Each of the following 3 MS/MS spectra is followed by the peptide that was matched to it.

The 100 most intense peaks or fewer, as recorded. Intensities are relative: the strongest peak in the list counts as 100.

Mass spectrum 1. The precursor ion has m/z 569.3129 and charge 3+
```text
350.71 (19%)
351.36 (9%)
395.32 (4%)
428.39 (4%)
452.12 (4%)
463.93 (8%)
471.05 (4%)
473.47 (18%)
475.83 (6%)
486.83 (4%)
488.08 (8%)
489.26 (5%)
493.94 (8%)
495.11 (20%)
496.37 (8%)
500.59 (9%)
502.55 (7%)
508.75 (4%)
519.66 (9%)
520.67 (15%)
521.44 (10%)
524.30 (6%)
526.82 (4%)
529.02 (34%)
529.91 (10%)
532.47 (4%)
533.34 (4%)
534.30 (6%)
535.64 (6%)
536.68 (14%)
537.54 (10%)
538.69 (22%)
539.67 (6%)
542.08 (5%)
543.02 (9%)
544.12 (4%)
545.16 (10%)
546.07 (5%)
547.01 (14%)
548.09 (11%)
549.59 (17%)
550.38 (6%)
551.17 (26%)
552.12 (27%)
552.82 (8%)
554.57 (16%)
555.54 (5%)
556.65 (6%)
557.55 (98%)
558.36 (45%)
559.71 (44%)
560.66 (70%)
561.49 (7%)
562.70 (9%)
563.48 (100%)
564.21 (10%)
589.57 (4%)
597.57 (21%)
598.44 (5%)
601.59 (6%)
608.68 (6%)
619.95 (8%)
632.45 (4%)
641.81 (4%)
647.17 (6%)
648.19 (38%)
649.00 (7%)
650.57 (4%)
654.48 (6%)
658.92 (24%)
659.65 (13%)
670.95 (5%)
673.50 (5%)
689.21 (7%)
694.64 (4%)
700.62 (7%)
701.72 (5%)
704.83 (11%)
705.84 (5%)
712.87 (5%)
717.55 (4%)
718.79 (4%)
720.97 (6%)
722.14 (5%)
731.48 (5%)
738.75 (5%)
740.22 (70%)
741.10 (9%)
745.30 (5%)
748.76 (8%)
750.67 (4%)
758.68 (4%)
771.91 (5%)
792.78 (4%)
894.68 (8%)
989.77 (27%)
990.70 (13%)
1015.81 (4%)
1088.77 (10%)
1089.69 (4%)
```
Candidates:
1. QVALTHGPSDVKPQTK (0.99)
PTMs: none
Intensity explained: 25%
Bonds covered: 8 of 15
Ions assigned:
350.71  y6^2
473.47  y4
500.59  y9^2
529.02  y10^2
563.48  precursor-H2O^3
597.57  y11^2
648.19  y12^2
704.83  y13^2
740.22  y14^2

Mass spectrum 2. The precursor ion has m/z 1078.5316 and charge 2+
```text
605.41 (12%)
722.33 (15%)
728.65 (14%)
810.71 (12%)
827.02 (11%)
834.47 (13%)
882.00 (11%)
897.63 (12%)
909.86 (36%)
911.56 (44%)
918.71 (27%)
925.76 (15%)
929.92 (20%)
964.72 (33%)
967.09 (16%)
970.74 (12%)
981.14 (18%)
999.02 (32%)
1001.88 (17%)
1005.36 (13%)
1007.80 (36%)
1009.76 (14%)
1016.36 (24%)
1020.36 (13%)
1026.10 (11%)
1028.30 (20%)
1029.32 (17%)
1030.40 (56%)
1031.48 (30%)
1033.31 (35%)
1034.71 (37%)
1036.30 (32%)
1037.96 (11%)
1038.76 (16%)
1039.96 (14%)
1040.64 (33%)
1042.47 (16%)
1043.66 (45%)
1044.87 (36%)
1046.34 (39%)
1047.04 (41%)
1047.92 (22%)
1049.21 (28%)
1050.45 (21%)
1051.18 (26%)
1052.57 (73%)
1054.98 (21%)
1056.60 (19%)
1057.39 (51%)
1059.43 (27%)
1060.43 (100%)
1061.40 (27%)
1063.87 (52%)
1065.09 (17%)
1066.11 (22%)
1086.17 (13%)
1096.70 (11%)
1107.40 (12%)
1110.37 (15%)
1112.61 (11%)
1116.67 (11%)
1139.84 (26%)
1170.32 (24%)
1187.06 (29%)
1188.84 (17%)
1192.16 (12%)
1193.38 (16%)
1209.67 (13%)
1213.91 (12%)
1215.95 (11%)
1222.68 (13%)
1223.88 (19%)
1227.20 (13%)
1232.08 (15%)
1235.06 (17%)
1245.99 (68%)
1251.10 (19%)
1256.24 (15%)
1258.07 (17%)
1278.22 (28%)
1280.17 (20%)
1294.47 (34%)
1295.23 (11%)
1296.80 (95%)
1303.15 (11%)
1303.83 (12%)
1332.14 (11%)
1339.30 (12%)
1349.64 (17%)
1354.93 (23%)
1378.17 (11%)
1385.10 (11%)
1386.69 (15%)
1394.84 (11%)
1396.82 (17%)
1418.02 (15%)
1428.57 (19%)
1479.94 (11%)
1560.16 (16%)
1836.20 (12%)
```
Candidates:
1. AAPEVEAAATPVRQEDTVSNT (0.85)
PTMs: none
Intensity explained: 6%
Bonds covered: 2 of 20
Ions assigned:
911.56  b10
1007.80  y19^2
1245.99  y11

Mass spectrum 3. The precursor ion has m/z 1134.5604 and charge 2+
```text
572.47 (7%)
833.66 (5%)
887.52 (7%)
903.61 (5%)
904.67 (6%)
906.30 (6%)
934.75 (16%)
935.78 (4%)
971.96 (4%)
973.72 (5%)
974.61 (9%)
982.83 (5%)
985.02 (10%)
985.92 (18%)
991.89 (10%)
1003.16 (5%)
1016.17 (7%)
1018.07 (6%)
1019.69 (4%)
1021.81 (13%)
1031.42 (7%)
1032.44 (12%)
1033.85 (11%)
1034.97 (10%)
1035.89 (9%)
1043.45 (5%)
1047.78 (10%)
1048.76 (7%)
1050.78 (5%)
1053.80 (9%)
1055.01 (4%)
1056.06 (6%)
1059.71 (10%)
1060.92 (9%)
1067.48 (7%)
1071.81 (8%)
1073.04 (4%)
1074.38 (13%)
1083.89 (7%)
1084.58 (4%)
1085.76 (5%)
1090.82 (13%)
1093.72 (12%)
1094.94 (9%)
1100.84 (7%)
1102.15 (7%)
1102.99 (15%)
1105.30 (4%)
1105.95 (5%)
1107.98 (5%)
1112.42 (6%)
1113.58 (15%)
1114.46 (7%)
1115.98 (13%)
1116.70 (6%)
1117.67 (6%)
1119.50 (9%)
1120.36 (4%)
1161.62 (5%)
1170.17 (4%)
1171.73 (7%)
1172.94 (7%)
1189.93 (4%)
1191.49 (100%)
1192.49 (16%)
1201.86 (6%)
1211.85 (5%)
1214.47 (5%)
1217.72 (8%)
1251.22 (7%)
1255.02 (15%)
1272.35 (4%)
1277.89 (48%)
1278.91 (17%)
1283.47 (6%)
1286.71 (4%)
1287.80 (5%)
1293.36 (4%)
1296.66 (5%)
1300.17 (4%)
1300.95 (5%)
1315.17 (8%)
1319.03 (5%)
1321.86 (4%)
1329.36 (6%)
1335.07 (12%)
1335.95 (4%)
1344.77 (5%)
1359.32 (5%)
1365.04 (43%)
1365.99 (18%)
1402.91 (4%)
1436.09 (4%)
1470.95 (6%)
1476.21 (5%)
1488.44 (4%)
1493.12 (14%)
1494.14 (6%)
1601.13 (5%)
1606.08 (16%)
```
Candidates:
1. DFNNTALQSPFVTSGDVNTLK (0.90)
PTMs: none
Intensity explained: 27%
Bonds covered: 7 of 20
Ions assigned:
833.66  y8
904.67  b8
934.75  y9
935.78  y9 isotope
973.72  b9-H2O
974.61  b9-NH3
991.89  b9
1033.85  y10
1071.81  b10-NH3
1217.72  b11-H2O
1277.89  y12
1278.91  y12 isotope
1365.04  y13
1365.99  y13 isotope
1436.09  b13
1493.12  y14
1494.14  y14 isotope
1606.08  y15

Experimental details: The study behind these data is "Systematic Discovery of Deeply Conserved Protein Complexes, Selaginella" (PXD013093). Sample from Selaginella moellendorffii. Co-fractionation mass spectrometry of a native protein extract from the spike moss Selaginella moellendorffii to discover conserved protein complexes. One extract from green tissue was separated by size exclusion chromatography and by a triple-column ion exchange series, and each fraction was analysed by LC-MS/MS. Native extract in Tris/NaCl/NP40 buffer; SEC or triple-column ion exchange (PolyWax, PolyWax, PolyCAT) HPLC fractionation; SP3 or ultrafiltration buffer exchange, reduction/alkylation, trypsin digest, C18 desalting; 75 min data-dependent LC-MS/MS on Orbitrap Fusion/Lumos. Recorded for this sample: run type: fraction series; material: green tissue; extract: native protein extract, size exclusion chromatography; fraction: SEC fraction 04. The enzyme used for digestion was trypsin. Tandem mass spectra were obtained on Orbitrap Fusion Lumos. Fragment tolerance: 0.5 m/z.